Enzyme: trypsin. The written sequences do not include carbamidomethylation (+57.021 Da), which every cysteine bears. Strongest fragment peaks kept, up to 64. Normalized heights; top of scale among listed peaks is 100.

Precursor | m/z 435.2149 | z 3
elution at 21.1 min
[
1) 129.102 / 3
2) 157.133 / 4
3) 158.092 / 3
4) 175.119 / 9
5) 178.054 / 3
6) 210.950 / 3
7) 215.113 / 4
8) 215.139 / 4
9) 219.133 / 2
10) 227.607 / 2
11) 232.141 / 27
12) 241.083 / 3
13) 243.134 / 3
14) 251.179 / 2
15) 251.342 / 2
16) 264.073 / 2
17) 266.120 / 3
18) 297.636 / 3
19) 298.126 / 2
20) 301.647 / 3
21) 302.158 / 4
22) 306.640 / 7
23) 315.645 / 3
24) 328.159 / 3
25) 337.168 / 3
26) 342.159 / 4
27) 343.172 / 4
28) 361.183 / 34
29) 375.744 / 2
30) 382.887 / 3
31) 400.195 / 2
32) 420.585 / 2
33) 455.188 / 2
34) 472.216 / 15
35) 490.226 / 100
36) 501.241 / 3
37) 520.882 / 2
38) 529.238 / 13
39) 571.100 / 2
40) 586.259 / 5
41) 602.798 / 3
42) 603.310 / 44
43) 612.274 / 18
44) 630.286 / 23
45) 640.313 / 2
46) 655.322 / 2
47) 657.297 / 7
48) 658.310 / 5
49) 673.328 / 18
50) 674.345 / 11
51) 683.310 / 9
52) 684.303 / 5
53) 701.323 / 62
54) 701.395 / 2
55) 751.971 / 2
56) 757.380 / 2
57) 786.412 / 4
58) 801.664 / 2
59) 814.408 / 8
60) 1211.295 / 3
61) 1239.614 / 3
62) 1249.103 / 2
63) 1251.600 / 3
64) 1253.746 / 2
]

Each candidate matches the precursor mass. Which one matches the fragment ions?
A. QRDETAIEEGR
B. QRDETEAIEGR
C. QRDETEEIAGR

QRDETAIEEGR, listed as A. Matched ions (b and y): 13 for A, 8 for B and 7 for C.

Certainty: 99%
Matched peaks: 490.226 -> y4; 701.323 -> b6; 603.310 -> y5; 361.183 -> y3; 232.141 -> y2; 630.286 -> b5; 673.328 -> a6; 612.274 -> b5-18; 472.216 -> y4-18; 529.238 -> b4; 674.345 -> y6; 175.119 -> y1; 683.310 -> b6-18; 814.408 -> b7; 306.640 -> b5-18^2; 215.139 -> internal IE-28; 343.172 -> y3-18; 302.158 -> y5^2; 215.113 -> y2-17; 786.412 -> a7; 342.159 -> b6-18^2; 158.092 -> y1-17; 243.134 -> internal IE; 315.645 -> b5^2; 501.241 -> a4; 400.195 -> b3; 757.380 -> y7-18